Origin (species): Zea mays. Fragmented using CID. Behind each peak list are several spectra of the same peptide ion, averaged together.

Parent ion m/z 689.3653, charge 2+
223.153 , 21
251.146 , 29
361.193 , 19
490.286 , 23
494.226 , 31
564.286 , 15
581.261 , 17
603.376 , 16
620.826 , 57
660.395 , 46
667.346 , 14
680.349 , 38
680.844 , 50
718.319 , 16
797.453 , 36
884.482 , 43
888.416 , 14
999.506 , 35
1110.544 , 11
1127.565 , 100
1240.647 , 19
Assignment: HLQDSHGITTIR - secure, 99%
Mods: none | Calculated monoisotopic mass: 1376.7161 Da | Bond coverage: 8 of 11 | Order not shown by the fragments: T9-R12
Peak annotations: a2 (223.15), b2 (251.15), b3-H2O (361.19), y4 (490.29), b4 (494.23), y10^2 (564.29), b5 (581.26), y5 (603.38), y11^2 (620.83), y6 (660.40), parent-H2O^2 (680.35), parent-NH3^2 (680.84), b6 (718.32), y7 (797.45), y8 (884.48), b8 (888.42), y9 (999.51), y10-NH3 (1110.54), y10 (1127.57), y11 (1240.65)